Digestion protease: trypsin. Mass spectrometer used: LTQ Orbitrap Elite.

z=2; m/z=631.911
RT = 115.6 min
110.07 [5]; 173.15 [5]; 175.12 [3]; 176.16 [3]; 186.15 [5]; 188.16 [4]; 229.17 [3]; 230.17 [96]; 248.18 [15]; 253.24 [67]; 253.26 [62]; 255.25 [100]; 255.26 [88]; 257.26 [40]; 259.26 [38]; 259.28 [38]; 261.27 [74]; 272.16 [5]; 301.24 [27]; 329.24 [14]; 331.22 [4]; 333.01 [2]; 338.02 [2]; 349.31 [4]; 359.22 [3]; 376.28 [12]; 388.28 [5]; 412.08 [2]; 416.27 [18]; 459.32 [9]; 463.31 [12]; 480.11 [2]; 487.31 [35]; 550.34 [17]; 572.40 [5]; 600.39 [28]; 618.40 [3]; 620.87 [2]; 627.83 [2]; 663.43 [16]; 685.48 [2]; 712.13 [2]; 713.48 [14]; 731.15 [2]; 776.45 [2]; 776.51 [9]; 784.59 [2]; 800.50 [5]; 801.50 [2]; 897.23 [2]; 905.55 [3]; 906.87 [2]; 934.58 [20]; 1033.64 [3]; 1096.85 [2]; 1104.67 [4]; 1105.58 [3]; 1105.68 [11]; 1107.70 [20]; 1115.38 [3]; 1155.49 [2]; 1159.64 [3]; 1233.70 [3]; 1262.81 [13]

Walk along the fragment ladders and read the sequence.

From precursor m/z 631.911 and charge 2+, the neutral mass comes to 1261.807 Da.

We read the y series from the C-terminus, starting from water plus a proton (19.018):
y1 376.28: +357.26 = K(+229.16)
y2 463.31: +87.03 = S
y3 550.34: +87.03 = S
y4 663.43: +113.09 = L/I
y5 776.51: +113.08 = L/I
y7 934.58: +158.07 = a gap that may be A + S, or G + T (this step gives no order)
Between the last y ion and the whole peptide (MH+): 328.23 = V with the terminal +229.16

b ladder (N-terminus first), start = proton (1.007):
b1 329.24: +328.23 = V with the terminal +229.16
b2 416.27: +87.03 = S
b3 487.31: +71.04 = A
b4 600.39: +113.08 = L/I
b5 713.48: +113.09 = L/I
b6 800.50: +87.02 = S
From the last b ion up to MH+ less water: 444.30 = a gap that may be K(+229.16) + S (this step gives no order)

The match is [TMT6plex]-VSALLSSK[TMT6plex] (calculated mass 1261.801 Da). The ladders do not distinguish L from I.

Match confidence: 0.99
Ions assigned: 230.17 is whole tag, 272.16 is int. SAL, 301.24 is a1, 329.24 is b1, 376.28 is y1, 388.28 is a2, 416.27 is b2, 459.32 is a3, 463.31 is y2, 487.31 is b3, 550.34 is y3, 572.40 is a4, 600.39 is b4, 663.43 is y4, 685.48 is a5, 713.48 is b5, 776.51 is y5, 800.50 is b6, 934.58 is y7, 1262.81 is prec